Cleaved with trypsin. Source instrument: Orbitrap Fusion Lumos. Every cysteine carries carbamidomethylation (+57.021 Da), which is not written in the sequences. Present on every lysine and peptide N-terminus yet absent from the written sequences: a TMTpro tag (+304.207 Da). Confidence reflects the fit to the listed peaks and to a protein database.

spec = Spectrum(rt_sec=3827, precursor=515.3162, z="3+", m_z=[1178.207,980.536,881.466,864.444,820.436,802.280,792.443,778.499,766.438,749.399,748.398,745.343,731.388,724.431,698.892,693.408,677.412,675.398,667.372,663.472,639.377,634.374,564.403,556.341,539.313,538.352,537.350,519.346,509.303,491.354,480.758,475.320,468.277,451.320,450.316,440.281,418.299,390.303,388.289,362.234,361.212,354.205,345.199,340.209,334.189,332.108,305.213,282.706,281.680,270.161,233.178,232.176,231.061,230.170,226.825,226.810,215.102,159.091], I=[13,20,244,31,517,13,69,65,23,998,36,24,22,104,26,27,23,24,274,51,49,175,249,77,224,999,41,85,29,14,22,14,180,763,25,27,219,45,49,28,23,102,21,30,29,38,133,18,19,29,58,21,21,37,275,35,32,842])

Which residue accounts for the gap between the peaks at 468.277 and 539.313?
Peak-to-peak difference 71.036; matches alanine (A), residue mass 71.037.

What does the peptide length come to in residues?
8 residues in total.

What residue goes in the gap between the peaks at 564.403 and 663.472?
The step is 99.069; valine (V) has residue mass 99.068 and matches it.

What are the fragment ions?
282.706 y2(2+) | 305.213 cleaved tag | 440.281 a1 | 451.320 y1 | 468.277 b1 | 539.313 b2 | 564.403 y2 | 639.377 a3 | 663.472 y3 | 667.372 b3 | 766.438 b4 | 778.499 y4 | 864.444 b5-NH3 | 881.466 b5 | 980.536 b6

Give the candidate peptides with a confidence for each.
YAQVDVIK 99%

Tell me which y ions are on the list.
y1, y2, y3 and y4.

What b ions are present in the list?
b1, b2, b3, b4, b5 and b6.